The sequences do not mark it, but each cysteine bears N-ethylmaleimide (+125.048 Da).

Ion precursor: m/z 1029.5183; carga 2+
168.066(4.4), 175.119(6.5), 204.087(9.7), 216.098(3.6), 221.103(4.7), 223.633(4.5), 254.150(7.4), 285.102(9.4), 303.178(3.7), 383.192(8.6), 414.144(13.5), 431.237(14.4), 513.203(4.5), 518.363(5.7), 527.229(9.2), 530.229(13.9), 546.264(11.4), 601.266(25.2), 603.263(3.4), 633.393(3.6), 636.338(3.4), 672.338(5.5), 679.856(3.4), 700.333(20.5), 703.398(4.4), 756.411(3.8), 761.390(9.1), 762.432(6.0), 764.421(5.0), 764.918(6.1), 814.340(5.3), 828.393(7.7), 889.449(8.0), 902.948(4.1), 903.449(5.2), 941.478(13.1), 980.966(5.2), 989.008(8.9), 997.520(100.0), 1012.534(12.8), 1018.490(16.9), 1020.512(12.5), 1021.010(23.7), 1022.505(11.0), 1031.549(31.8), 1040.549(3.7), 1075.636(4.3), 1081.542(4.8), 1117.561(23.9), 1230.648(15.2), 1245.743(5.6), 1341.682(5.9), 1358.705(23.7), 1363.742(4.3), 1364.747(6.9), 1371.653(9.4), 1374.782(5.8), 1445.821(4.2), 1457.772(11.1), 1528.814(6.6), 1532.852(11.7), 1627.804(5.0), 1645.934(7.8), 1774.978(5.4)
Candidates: {"(+26)-INEM(ox)AVQIVEQSKDQQR": "strong, 85%"}
Modifications: an acetaldehyde adduct on the N-terminus and oxidation on M4 | Monoisotopic mass: 2057.0212 Da | Error: +0.4 ppm | Explained intensity: 64% | Bond coverage: 14 of 16 | Protein match: T-complex protein 1 subunit eta (CCT7, Q9VHL2) | Residues: 135-151 | Taxon: Drosophila melanogaster
Fragment ions:
parent-CH4SO^2: 997.520
b5: 601.266
y9: 1117.561
parent-NH3^2: 1021.010
y11: 1358.705
b6: 700.333
y8: 1018.490
y10: 1230.648
y3: 431.237
b4: 530.229
b8: 941.478
parent-H2O^2: 1020.512
y4: 546.264
y12: 1457.772
y6: 761.390
b3: 383.192
y7: 889.449
b7: 828.393
b2: 254.150
y13: 1528.814
y1: 175.119
y11-NH3: 1341.682
a6: 672.338
y15^2 isotope: 903.449
b14: 1627.804
b4-NH3: 513.203
y15^2: 902.948
y2: 303.178
b9: 1040.549
internal QS: 216.098
y11^2: 679.856
b6-CH4SO: 636.338

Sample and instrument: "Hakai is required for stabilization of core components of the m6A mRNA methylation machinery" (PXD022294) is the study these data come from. In terms of species, the sample is from Drosophila melanogaster. Experimental condition: strain: S2R+; material: cells; silac mix: Hakai knockdown (heavy) vs lacZ control knockdown (light), forward. Protease used: trypsin. Fragment spectra were generated by HCD and measured on Q Exactive Plus.